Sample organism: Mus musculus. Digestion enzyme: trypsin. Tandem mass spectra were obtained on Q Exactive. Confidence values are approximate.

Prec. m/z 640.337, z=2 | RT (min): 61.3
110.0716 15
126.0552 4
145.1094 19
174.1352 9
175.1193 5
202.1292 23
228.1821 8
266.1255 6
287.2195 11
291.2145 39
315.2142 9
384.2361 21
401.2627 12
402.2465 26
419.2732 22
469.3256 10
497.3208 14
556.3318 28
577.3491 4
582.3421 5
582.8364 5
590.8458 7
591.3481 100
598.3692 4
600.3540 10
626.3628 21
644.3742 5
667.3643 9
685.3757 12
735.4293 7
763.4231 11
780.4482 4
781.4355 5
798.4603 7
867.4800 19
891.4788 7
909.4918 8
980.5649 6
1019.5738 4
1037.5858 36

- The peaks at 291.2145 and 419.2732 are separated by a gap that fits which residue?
  For a gap of 128.0587, the match is glutamine (Q), with residue mass 128.0586.

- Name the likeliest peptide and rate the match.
  (itraq4)-GLS(ph)LEHQK(itraq4)
Match confidence: very high, 99%
Runners-up: n/a

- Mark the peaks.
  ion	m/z
imm(H)	110.0716
whole tag	145.1094
a1	174.1352
b1	202.1292
HQ internal	266.1255
a2	287.2195
y1	291.2145
b2	315.2142
b3-98	384.2361
y2-18	401.2627
y2-17	402.2465
y2	419.2732
b4-98	497.3208
y3	556.3318
prec-98(2+)	591.3481
b5-98	626.3628
y4-18	667.3643
y4	685.3757
b6-98	763.4231
y5-18	780.4482
y5-17	781.4355
y5	798.4603
y6-98	867.4800
b7-98	891.4788
y7-98	980.5649

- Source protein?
  Protein MTSS 2 (Mtss2, Q6P9S0), residues 417 to 424.